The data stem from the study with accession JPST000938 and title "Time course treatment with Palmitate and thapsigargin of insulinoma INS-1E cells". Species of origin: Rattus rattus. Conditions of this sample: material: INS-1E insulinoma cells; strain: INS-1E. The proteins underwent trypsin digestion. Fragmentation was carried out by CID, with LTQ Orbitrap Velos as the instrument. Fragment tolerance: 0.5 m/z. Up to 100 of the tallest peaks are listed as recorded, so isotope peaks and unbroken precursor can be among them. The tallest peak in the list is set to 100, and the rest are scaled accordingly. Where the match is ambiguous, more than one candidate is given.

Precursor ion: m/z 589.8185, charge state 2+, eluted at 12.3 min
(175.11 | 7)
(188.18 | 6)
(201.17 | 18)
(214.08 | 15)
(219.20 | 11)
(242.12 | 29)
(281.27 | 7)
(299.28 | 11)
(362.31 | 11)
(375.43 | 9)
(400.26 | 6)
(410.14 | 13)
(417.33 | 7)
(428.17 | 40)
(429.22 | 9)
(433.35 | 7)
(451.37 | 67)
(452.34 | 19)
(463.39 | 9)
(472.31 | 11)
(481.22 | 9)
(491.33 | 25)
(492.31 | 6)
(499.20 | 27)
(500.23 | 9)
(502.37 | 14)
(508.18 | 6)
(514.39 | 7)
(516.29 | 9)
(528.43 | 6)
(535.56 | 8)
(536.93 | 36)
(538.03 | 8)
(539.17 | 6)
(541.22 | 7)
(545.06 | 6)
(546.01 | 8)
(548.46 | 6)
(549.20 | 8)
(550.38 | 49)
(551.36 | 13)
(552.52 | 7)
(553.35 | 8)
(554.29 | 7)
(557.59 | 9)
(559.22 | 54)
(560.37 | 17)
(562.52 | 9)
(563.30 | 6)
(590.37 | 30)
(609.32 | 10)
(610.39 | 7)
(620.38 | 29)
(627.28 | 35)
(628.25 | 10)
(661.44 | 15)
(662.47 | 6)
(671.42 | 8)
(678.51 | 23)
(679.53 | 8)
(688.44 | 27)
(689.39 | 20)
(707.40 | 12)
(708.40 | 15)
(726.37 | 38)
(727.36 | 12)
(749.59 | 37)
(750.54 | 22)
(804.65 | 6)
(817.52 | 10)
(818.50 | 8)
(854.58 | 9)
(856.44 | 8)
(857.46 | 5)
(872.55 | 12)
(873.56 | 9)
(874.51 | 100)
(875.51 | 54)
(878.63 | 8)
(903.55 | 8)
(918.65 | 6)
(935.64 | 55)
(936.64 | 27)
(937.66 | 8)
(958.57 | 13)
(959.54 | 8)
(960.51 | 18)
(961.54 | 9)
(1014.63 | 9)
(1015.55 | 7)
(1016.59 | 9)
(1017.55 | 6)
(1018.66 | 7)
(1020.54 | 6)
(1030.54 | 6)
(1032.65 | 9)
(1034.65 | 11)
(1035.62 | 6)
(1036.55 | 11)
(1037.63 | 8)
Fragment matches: 175.11 = y1; 362.31 = b1; 375.43 = y3; 463.39 = a2; 472.31 = y4; 491.33 = b2; 492.31 = b2+i; 541.22 = y5-H2O; 559.22 = y5; 560.37 = y5+i; 620.38 = b3; 671.42 = y6-NH3; 688.44 = y6; 707.40 = b4; 804.65 = b5; 817.52 = y7; 903.55 = b6
ID: [iTRAQ8plex]-GEESPVTR
Est. probability: 90%
Calculated monoisotopic mass: 1177.6246 Da | Mass error: -1.8 ppm | Matched intensity: 17% | Cleavages seen: 7 of 7 | Protein: Protein unc-45 homolog A (Unc45a, Q32PZ3) | Order not fixed by the main ion series: none